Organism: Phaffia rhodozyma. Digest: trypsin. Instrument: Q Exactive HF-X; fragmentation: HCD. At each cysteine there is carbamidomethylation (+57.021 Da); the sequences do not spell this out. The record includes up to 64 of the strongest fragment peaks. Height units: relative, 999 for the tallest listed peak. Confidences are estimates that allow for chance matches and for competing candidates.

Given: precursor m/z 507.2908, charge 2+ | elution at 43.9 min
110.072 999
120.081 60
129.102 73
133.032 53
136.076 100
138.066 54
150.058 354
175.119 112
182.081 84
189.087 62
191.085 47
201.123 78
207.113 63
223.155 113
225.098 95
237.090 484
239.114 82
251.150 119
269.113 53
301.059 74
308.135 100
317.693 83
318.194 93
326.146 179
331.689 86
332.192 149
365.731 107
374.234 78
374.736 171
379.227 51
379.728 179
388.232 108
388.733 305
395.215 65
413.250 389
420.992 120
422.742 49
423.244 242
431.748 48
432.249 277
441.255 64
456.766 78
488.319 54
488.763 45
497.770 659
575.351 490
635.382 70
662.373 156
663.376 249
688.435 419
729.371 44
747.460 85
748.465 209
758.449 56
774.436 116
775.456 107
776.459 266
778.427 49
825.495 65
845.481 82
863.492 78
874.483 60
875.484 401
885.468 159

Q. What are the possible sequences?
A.
  TSHLSLSLR [0.99]

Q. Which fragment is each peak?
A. 110.072 imm H, 175.119 y1, 189.087 b2, 308.135 b3-H2O, 326.146 b3, 413.250 y7++, 456.766 y8++, 488.319 y4, 575.351 y5, 688.435 y6, 825.495 y7